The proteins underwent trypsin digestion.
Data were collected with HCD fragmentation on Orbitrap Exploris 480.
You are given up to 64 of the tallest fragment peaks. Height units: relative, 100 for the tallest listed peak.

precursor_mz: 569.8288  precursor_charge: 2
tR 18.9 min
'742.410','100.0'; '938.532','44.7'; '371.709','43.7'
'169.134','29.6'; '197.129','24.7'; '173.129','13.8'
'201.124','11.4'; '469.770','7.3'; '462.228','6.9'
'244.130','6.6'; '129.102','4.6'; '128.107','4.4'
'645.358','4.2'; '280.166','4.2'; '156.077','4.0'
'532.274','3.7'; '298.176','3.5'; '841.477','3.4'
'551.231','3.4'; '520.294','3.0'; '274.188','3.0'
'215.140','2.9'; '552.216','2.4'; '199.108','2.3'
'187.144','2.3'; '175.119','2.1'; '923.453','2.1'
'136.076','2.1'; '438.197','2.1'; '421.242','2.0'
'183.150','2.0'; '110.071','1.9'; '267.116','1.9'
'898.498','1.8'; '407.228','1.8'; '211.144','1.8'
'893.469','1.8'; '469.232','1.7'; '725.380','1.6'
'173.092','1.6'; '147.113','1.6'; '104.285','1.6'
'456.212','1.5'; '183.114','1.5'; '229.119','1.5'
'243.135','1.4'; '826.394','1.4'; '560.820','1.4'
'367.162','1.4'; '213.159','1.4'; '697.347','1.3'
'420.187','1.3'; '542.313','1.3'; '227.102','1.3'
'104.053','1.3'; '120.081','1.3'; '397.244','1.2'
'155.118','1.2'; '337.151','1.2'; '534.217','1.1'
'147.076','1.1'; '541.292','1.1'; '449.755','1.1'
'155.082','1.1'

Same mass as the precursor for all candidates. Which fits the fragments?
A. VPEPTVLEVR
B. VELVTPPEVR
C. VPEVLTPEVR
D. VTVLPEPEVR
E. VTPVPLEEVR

VTPVPLEEVR, listed as E.

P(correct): 0.99
Peaks accounted for: 742.41 [y6], 938.53 [y8], 371.71 [y6++], 169.13 [int. PV-CO], 197.13 [int. PV], 173.13 [a2], 201.12 [b2], 469.77 [y8++], 645.36 [y5], 280.17 [b3-H2O], 532.27 [y4], 298.18 [b3], 841.48 [y7], 520.29 [y9++], 274.19 [y2], 215.14 [int. LE-CO], 199.11 [int. TP], 175.12 [y1], 421.24 [y7++], 183.15 [int. PL-CO], 211.14 [int. PL], 469.23 [int. PLEE], 725.38 [y6-NH3], 183.11 [b2-H2O], 229.12 [int. EV], 243.14 [int. LE], 560.82 [p-H2O++], 397.24 [b4]